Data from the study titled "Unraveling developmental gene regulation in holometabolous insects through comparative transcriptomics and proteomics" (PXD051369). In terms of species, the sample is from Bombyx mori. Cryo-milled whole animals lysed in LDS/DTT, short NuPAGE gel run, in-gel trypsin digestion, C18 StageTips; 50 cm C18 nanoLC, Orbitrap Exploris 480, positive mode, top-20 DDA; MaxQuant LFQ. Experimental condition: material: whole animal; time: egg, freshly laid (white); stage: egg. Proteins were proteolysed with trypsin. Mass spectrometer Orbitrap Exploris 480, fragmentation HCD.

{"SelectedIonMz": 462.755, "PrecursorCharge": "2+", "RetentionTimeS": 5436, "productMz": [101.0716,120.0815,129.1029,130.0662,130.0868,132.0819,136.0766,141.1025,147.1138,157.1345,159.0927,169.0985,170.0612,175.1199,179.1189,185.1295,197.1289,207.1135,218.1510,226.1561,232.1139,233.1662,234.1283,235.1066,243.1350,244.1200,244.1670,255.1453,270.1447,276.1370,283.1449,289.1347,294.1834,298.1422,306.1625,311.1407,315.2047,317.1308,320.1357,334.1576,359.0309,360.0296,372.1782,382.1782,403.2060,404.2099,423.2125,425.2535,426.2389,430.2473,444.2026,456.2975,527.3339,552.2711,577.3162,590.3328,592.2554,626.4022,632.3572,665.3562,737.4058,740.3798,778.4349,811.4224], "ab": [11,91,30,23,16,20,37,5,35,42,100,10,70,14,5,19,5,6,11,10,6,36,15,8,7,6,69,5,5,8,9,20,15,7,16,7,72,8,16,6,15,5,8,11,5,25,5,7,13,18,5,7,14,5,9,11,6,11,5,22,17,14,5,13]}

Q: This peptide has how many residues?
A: Number of residues: 7.

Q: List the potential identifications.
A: LAYFWPK [0.99]

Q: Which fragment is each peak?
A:
mz,ion
159.0927,W immonium
120.0815,F immonium
244.1670,y2
157.1345,a2
136.0766,Y immonium
147.1138,y1
129.1029,y1-18
185.1295,b2
430.2473,y3
130.0868,y1-17
306.1625,internal FW-28
740.3798,y5
811.4224,y6
382.1782,internal AYF
226.1561,y2-18
577.3162,y4
283.1449,internal YF-28
311.1407,internal YF
334.1576,internal FW

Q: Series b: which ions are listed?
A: b2.